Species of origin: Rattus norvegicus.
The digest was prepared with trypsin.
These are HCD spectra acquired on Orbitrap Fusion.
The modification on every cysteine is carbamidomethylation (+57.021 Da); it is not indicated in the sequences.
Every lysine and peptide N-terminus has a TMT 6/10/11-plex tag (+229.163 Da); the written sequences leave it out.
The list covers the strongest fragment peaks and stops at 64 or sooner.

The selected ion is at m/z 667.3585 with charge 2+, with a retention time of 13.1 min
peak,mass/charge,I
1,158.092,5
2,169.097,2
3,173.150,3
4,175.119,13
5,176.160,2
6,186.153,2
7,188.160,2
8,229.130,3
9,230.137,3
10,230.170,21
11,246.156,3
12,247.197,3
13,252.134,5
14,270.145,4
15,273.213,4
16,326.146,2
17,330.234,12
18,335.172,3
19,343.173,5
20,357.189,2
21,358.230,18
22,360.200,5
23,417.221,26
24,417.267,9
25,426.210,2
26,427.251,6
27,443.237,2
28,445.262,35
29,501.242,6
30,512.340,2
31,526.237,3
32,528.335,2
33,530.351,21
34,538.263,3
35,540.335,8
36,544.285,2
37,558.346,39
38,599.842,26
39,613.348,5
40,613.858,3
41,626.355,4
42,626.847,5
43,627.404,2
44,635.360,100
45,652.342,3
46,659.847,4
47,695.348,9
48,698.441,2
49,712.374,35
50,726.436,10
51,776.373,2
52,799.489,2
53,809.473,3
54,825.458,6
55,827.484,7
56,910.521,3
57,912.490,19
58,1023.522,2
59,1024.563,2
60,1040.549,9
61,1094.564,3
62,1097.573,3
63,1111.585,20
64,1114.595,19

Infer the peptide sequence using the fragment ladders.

Precursor m/z 667.3585 at 2+ works out to 1332.702 Da neutral mass.

We read the y series from the C-terminus, starting from water plus a proton (19.018):
y1 175.119: +156.101 = R
y2 246.156: +71.037 = A
y3 360.200: +114.044 = N
y? 776.373: +416.173 = an unread stretch
Whole peptide (MH+) minus the last y ion: 557.34 = an unread stretch

For the b series, read from the N-terminus and start from a proton (1.007):
b1 358.230: +357.223 = Q with the terminal +229.16
b2 445.262: +87.032 = S
b3 558.346: +113.084 = L/I
b5 726.436: +168.090 = a gap consistent with A + P
b6 827.484: +101.048 = T

Between the cleavages of b 827.484 and y 360.200, by the precursor mass: 147.03 = M(+15.99)

What the steps support is QSL<168.090>TM[+15.9949]NAR; they leave the rest open. Any L could be I.

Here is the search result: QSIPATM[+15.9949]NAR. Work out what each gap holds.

PA accounts for the 168.090 gap (calc. 168.090).
The whole peptide comes to 1332.702 Da, against 1332.702 measured.

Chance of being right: 0.99
Fragment matches: 158.092 = y1-NH3+ | 175.119 = y1+ | 229.130 = y2-NH3+ | 230.170 = cleaved tag | 246.156 = y2+ | 252.134 = internal-PAT-H2O | 270.145 = internal-PAT | 330.234 = a1+ | 343.173 = y3-NH3+ | 358.230 = b1+ | 360.200 = y3+ | 417.267 = a2+ | 427.251 = b2-H2O+ | 443.237 = y4-CH4SO+ | 445.262 = b2+ | 530.351 = a3+ | 540.335 = b3-H2O+ | 544.285 = y5-CH4SO+ | 558.346 = b3+ | 635.360 = prec-CH4SO++ | 698.441 = a5+ | 712.374 = y7-CH4SO+ | 726.436 = b5+ | 776.373 = y7+ | 799.489 = a6+ | 809.473 = b6-H2O+ | 825.458 = y8-CH4SO+ | 827.484 = b6+ | 910.521 = b7-CH4SO+ | 912.490 = y9-CH4SO+ | 1024.563 = b8-CH4SO+